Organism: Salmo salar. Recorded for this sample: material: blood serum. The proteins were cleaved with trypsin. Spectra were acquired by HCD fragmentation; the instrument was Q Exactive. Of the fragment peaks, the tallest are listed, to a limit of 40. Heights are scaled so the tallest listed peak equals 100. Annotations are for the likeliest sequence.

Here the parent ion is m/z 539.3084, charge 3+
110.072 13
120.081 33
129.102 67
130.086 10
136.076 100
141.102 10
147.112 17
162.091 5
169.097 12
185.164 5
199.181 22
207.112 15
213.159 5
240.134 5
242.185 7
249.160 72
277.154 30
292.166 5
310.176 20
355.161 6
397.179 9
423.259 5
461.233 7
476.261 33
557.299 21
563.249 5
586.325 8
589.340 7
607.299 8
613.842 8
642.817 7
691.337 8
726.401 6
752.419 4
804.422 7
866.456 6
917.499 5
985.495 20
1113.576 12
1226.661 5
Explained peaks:
129.102 y1-H2O
130.086 y1-NH3
136.076 imm. Y
147.112 y1
242.185 int. IK
249.160 a2
277.154 b2
292.166 y2-H2O
310.176 y2
423.259 y3
557.299 y9²⁺
586.325 y4
613.842 y10²⁺
726.401 b12-H2O²⁺
985.495 y8
1226.661 y10
Assignment: IYIIKGDQVYIYK - high
Matched intensity: 62%
Bond coverage: 8 of 12
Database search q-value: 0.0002
Protein's organism: Salmo salar
Neutral mass: 1614.903 Da
Order not shown by the fragments: I1-Y2, G6-V9